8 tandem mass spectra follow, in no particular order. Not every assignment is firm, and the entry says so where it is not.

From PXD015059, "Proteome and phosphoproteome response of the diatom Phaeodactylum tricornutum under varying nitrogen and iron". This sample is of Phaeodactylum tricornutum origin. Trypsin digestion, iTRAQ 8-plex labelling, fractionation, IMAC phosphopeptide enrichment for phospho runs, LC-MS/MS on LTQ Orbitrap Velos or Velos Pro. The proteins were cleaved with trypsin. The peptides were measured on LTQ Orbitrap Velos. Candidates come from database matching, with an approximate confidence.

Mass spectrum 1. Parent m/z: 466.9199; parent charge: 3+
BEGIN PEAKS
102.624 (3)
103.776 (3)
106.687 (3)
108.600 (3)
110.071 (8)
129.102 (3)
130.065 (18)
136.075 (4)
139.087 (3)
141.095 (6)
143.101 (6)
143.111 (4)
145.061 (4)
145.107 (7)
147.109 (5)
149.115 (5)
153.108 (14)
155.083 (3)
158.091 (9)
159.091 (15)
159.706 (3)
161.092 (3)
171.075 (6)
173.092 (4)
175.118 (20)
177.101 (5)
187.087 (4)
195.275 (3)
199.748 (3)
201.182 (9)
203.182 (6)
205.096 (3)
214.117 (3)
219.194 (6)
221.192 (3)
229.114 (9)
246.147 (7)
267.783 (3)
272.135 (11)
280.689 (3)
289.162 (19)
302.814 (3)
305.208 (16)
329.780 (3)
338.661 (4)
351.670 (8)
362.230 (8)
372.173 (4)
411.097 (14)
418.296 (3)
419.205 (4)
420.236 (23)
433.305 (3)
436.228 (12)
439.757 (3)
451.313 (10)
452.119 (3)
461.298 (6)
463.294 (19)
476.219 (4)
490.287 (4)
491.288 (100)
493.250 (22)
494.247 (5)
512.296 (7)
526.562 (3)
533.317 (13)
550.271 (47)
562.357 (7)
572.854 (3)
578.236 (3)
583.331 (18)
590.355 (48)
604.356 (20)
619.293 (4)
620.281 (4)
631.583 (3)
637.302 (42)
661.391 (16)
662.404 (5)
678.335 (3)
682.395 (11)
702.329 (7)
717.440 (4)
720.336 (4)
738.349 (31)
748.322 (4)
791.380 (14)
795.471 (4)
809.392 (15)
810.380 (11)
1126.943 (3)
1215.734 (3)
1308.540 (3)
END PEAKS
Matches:
1) (+304.21)-WVATSGGFGGR - 99%
Precursor mass error: +1.4 ppm
Share of listed intensity explained: 54%
Backbone bonds with an ion: 9 of 10
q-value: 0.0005
Species: Phaeodactylum tricornutum
Measured neutral mass: 1397.738 Da
Fragment matches: 145.061 (internal-SG), 158.091 (y1-NH3), 159.091 (immonium W), 173.092 (internal-AT), 175.118 (y1), 177.101 (internal-GF-CO), 205.096 (internal-GF), 272.135 (y3-NH3), 289.162 (y3), 419.205 (y4-NH3), 436.228 (y4), 463.294 (a1), 476.219 (y5-NH3), 491.288 (b1), 493.250 (y5), 550.271 (y6), 562.357 (a2), 590.355 (b2), 619.293 (y7-H2O), 620.281 (y7-NH3), 637.302 (y7), 661.391 (b3), 720.336 (y8-H2O), 738.349 (y8), 791.380 (y9-H2O), 809.392 (y9)

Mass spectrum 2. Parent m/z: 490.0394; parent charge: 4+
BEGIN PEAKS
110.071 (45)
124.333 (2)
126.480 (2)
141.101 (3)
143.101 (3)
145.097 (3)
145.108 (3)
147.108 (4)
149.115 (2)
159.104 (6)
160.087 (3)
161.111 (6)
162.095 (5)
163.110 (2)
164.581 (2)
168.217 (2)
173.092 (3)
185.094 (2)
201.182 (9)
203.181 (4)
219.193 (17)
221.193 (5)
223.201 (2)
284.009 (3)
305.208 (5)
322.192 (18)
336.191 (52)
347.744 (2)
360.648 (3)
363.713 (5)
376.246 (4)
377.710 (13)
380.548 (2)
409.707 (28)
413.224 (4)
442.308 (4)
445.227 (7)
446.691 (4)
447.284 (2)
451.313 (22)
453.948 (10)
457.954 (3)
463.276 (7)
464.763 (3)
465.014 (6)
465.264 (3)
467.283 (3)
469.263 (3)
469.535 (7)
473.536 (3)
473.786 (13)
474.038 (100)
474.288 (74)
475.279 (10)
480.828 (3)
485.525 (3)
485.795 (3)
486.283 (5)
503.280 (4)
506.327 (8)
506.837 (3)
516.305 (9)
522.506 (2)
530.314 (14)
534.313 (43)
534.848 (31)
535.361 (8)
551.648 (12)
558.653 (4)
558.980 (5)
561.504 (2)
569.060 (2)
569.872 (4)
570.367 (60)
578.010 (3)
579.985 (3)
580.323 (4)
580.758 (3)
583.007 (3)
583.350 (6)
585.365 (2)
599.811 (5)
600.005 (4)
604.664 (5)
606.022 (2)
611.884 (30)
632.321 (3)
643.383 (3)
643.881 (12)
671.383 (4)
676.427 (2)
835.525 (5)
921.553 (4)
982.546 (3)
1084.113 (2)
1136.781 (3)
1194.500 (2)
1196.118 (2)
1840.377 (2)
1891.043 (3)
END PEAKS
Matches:
1) (+304.21)-ASAHM(+15.99)AGGAK(+304.21)K(+304.21) - 99%
Precursor mass error: -3.0 ppm
Share of listed intensity explained: 61%
Backbone bonds with an ion: 8 of 10
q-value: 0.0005
Species: Phaeodactylum tricornutum
Measured neutral mass: 1956.128 Da
Fragment matches: 110.071 (immonium H), 305.208 (intact tag), 336.191 (b4++), 376.246 (b1), 409.707 (b5++), 442.308 (y2++), 445.227 (b6++), 451.313 (y1), 463.276 (b2), 474.038 (p-CH4SO++++), 474.288 (p-CH4SO++++ iso1), 475.279 (y8+++), 506.327 (a3), 516.305 (b3-H2O), 534.313 (b3), 534.848 (y5++), 570.367 (y6++), 611.884 (y7-CH4SO++), 643.881 (y7++)

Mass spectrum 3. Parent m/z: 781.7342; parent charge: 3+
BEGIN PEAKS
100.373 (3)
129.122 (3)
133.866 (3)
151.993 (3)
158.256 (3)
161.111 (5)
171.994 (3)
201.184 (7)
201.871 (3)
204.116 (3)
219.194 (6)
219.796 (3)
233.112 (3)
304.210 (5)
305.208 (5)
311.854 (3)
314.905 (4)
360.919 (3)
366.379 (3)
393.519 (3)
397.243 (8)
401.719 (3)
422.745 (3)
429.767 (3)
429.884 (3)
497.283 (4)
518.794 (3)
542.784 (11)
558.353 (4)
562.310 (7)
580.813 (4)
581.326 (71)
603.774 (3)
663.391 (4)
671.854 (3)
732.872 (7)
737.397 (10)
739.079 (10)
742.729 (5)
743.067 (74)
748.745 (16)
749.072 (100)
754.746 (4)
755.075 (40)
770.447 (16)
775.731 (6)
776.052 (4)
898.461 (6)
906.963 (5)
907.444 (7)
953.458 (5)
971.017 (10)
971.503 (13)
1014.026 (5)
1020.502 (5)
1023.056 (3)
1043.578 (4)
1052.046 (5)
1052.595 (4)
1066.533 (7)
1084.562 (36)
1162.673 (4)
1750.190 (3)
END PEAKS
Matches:
1) (+304.21)-PRPDGSST(+79.97)PAAEGERK(+304.21) - 75%
2) (+304.21)-PRPDGSS(+79.97)TPAAEGERK(+304.21) - 10%
3) (+304.21)-PRPDGS(+79.97)STPAAEGERK(+304.21) - 5%
Species: Phaeodactylum tricornutum
Measured neutral mass: 2342.181 Da
Fragment matches (first sequence): 304.210 (y2++), 397.243 (y4++), 497.283 (y6++), 542.784 (b8-H3PO4++), 581.326 (y8++), 749.072 (p-H3PO4+++), 770.447 (b4), 775.731 (p-H2O+++), 776.052 (p-NH3+++), 1084.562 (b8-H3PO4)

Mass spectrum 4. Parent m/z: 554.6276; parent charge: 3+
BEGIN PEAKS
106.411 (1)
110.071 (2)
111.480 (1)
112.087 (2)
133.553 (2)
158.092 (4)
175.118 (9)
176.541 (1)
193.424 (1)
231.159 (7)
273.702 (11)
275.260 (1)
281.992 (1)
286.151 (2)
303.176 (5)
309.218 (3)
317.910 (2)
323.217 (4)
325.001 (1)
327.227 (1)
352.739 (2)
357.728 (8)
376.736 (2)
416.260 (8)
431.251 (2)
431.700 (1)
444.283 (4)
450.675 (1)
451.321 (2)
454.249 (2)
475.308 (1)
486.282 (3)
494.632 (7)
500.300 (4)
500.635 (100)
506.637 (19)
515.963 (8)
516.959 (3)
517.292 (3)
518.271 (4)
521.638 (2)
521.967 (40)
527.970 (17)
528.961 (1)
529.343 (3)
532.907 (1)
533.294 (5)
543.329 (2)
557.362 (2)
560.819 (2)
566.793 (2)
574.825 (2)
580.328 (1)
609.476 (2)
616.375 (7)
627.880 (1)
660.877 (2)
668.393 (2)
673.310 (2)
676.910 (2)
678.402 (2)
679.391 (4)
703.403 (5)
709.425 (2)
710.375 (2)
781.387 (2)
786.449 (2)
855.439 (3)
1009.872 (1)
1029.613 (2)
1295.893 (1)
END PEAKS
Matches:
1) (+304.21)-RIAS(+79.97)M(+15.99)SSLLGAR - 99%
Precursor mass error: -1.7 ppm
Share of listed intensity explained: 31%
Backbone bonds with an ion: 8 of 11
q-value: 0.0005
Species: Phaeodactylum tricornutum
Measured neutral mass: 1660.861 Da
Fragment matches: 112.087 (immonium R-NH3), 158.092 (y1-NH3), 175.118 (y1), 231.159 (b1++), 286.151 (y3-NH3), 303.176 (y3), 323.217 (b3++), 357.728 (b4-H3PO4++), 416.260 (y4), 431.251 (b5-H3PO4++), 521.967 (p-H3PO4+++), 529.343 (y5), 533.294 (p-CH4SO+++), 574.825 (b8-H3PO4++), 616.375 (y6), 703.403 (y7)

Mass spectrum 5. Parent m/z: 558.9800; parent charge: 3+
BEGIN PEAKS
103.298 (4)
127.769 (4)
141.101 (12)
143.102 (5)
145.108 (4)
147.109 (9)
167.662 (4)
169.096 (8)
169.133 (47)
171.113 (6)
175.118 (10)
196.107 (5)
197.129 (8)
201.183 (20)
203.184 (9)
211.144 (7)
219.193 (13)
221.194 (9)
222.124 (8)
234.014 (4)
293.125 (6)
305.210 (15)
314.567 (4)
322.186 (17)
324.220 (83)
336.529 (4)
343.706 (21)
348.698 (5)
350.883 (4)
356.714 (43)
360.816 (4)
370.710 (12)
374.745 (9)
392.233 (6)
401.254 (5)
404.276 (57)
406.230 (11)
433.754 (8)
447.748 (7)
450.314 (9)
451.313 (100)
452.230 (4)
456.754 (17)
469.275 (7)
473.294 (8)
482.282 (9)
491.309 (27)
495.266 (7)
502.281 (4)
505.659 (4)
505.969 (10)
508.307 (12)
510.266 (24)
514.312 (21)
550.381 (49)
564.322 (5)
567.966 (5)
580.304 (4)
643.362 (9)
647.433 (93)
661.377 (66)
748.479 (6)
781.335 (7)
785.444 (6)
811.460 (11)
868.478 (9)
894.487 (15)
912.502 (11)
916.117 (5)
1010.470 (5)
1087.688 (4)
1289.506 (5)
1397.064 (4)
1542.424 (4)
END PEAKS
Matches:
1) (+304.21)-VSTS(+79.97)PATPVK(+304.21) - 85%
2) (+304.21)-VST(+79.97)SPATPVK(+304.21) - 15%
Precursor mass error: -2.0 ppm
Share of listed intensity explained: 49%
Backbone bonds with an ion: 6 of 9
Species: Phaeodactylum tricornutum
Measured neutral mass: 1673.918 Da
Fragment matches (first sequence): 141.101 (internal-PA-CO), 169.096 (internal-PA), 305.210 (intact tag), 324.220 (y3++), 374.745 (y4++), 401.254 (y5-H2O++), 404.276 (b1), 451.313 (y1), 473.294 (b2-H2O), 491.309 (b2), 550.381 (y2), 647.433 (y3), 661.377 (b4-H3PO4), 748.479 (y4), 1010.470 (b7-H2O)

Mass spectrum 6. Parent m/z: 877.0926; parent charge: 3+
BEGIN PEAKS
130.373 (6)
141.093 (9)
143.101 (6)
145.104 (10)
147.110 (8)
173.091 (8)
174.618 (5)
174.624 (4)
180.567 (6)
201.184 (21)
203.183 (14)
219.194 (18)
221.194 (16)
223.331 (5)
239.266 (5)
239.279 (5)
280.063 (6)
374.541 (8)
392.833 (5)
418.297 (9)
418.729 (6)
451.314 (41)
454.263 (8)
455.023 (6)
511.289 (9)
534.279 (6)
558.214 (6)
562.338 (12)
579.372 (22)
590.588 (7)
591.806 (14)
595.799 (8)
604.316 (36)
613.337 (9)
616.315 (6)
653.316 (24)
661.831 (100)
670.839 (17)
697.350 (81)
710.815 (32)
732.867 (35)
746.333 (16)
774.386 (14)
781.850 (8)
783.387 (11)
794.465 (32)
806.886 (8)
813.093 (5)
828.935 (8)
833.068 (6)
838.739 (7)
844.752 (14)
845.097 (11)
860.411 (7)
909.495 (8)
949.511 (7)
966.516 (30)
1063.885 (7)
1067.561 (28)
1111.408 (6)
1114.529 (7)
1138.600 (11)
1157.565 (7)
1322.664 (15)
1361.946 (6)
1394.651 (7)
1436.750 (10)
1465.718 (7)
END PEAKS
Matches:
1) (+304.21)-LRTYS(+79.97)NADDAATGDSQQK(+304.21) - 85%
2) (+304.21)-LRT(+79.97)YSNADDAATGDSQQK(+304.21) - 15%
Precursor mass error: -3.1 ppm
Share of listed intensity explained: 60%
Backbone bonds with an ion: 11 of 17
Species: Phaeodactylum tricornutum
Measured neutral mass: 2628.256 Da
Fragment matches (first sequence): 173.091 (internal-AT), 418.297 (b1), 451.314 (y1), 454.263 (b5-H3PO4++), 511.289 (b6-H3PO4++), 534.279 (y7++), 579.372 (y2), 595.799 (b7++), 604.316 (b8-H3PO4++), 653.316 (b8++), 661.831 (b9-H3PO4++), 697.350 (b10-H3PO4++), 710.815 (b9++), 732.867 (b11-H3PO4++), 746.333 (b10++), 781.850 (b11++), 783.387 (b12-H3PO4++), 794.465 (y4), 909.495 (y5), 966.516 (y6), 1067.561 (y7), 1138.600 (y8), 1322.664 (b9-H3PO4)

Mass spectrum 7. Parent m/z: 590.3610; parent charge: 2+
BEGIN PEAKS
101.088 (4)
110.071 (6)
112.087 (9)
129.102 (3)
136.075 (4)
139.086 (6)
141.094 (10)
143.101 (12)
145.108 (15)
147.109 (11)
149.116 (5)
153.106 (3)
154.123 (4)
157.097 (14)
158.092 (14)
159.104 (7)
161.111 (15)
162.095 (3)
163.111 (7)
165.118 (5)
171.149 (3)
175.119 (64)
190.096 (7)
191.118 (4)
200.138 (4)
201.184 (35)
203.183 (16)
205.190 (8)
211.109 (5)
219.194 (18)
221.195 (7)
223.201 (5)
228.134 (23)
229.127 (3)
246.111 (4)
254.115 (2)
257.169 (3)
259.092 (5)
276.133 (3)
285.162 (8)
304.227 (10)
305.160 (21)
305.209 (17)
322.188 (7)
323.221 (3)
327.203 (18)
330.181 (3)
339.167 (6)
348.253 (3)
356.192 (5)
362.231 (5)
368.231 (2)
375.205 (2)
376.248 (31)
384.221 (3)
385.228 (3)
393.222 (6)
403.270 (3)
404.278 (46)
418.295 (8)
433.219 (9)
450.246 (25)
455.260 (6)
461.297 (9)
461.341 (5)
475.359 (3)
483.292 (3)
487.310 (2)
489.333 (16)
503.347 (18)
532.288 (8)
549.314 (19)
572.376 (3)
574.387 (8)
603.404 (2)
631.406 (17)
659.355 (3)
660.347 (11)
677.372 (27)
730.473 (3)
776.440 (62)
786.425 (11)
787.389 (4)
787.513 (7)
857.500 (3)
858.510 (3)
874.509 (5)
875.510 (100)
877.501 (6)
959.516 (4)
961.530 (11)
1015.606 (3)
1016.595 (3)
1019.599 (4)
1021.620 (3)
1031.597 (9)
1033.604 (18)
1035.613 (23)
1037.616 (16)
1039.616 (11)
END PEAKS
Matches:
1) (+304.21)-VVQVGAFR - 99%
Precursor mass error: -0.3 ppm
Share of listed intensity explained: 39%
Backbone bonds with an ion: 7 of 7
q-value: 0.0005
Species: Phaeodactylum tricornutum
Measured neutral mass: 1178.707 Da
Fragment matches: 112.087 (immonium R-NH3), 158.092 (y1-NH3), 175.119 (y1), 228.134 (internal-VGA), 276.133 (internal-GAF), 305.160 (y2-NH3), 322.188 (y2), 327.203 (internal-VQV), 356.192 (internal-QVGA), 375.205 (internal-VGAF), 384.221 (internal-VQVG), 393.222 (y3), 404.278 (b1), 433.219 (y4-NH3), 450.246 (y4), 475.359 (a2), 503.347 (b2), 532.288 (y5-NH3), 549.314 (y5), 603.404 (a3), 631.406 (b3), 660.347 (y6-NH3), 677.372 (y6), 730.473 (b4), 776.440 (y7)

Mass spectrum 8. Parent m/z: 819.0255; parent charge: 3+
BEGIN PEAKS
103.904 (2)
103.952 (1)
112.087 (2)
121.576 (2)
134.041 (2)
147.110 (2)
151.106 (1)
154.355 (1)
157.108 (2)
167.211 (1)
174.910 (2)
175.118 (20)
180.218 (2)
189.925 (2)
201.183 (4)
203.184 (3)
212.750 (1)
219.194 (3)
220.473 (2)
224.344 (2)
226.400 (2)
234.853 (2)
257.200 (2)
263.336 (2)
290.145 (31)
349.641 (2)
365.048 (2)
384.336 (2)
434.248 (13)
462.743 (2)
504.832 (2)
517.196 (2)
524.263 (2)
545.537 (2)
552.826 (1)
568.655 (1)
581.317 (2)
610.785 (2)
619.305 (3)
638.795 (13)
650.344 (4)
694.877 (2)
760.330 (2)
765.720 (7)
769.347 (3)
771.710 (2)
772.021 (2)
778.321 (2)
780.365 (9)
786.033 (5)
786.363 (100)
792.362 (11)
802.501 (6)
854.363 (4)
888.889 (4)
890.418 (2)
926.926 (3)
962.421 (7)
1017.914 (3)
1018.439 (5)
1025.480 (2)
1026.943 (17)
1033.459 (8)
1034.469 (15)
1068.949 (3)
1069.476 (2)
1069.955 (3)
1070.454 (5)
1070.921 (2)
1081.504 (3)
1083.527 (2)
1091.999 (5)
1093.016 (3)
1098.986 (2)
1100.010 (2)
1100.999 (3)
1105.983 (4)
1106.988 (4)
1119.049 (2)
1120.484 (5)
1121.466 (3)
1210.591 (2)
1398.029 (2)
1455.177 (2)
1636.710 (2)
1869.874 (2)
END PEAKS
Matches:
1) (+304.21)-EFS(+79.97)STQDRSPASSANTDDR - 75%
2) (+304.21)-EFSS(+79.97)TQDRSPASSANTDDR - 15%
3) (+304.21)-EFSST(+79.97)QDRSPASSANTDDR - 10%
Species: Phaeodactylum tricornutum
Measured neutral mass: 2454.055 Da
Fragment matches (first sequence): 112.087 (immonium R-NH3), 157.108 (y1-H2O), 175.118 (y1), 290.145 (y2), 434.248 (b1), 581.317 (b2), 619.305 (b8-H3PO4++), 638.795 (y12++), 650.344 (b3-H3PO4), 760.330 (b10++), 778.321 (y7), 786.363 (p-H3PO4+++), 854.363 (y16++), 888.889 (y17-H3PO4++), 962.421 (y18-H3PO4++), 1033.459 (y10), 1034.469 (b17-H3PO4++), 1081.504 (b7-H3PO4), 1091.999 (b18-H3PO4++), 1120.484 (y11)